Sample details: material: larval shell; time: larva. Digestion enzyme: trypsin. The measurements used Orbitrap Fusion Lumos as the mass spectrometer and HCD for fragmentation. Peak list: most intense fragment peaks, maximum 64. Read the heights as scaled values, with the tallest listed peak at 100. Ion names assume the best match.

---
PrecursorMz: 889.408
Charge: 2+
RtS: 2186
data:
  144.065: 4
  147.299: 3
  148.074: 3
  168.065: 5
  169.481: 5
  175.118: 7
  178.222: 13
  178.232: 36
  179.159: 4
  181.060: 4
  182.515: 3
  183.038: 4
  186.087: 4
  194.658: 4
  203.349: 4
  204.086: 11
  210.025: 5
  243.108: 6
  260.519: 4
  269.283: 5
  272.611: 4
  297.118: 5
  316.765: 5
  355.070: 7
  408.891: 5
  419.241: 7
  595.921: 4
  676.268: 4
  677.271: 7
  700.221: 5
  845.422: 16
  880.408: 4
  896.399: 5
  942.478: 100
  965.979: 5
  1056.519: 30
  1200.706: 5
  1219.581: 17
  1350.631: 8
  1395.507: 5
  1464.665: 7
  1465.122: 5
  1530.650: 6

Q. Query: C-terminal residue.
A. Residue: arginine (R).

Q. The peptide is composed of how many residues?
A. Number of residues: 15.

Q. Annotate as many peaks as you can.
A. 175.118 [y1]; 186.087 [b2]; 243.108 [QN internal]; 297.118 [b3-NH3]; 419.241 [y3]; 845.422 [y7]; 880.408 [precursor-H2O++]; 942.478 [y8]; 1056.519 [y9]; 1219.581 [y10]; 1350.631 [y11]; 1464.665 [y12]

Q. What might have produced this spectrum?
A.
* GQQNMYNPPSNQPFR	99%